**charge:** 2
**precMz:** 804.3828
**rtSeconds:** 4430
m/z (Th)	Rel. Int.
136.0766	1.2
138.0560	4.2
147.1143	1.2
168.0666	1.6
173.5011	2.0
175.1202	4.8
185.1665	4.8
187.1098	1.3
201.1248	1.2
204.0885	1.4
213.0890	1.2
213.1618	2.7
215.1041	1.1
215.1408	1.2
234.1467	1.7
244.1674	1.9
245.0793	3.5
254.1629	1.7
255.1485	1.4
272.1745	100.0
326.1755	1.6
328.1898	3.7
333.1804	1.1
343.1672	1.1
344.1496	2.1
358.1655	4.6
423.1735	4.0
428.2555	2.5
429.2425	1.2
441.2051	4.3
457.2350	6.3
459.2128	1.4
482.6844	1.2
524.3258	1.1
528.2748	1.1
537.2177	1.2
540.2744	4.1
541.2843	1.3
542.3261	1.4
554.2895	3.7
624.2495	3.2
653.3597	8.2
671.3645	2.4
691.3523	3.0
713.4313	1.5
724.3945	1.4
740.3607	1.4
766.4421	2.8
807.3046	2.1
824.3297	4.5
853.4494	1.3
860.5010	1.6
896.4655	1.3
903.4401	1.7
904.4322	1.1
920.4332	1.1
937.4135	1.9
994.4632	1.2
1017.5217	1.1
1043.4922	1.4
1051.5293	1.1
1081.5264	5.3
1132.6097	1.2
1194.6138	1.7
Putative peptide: IVDELTIAESNC[Trioxidation]PR
Probability: 90%
Other possibilities: n/a
Modified residues: trioxidation on C12
Calculated monoisotopic mass: 1606.7509 Da
Bond coverage: 10 of 13
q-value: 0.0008
Observed mass: 1606.751 Da
Fragment ions: y2 at 272.1745, b6-H2O at 653.3597, b4 at 457.2350, a2 at 185.1665, y1 at 175.1202, internal DEL at 358.1655, y7 at 824.3297, y3 at 423.1735, b3 at 328.1898, internal DE at 245.0793, y5 at 624.2495, b7-H2O at 766.4421, b2 at 213.1618, b6 at 671.3645, internal VDE at 344.1496, y7-NH3 at 807.3046, y8 at 937.4135, y2-H2O at 254.1629, internal DELT at 459.2128, y2-NH3 at 255.1485, internal VD-CO at 187.1098, internal LT at 215.1408, y4 at 537.2177, internal VD at 215.1041

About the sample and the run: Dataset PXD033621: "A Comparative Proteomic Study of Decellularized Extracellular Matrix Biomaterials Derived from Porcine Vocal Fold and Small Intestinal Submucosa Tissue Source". Sampled organism(s): Sus scrofa. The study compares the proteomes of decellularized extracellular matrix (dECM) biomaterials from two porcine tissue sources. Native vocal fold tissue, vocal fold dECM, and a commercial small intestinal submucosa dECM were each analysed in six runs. Experimental condition: material: small intestinal submucosa; treatment: decellularized (commercial). Digestion protease: trypsin. Measured on Orbitrap Fusion.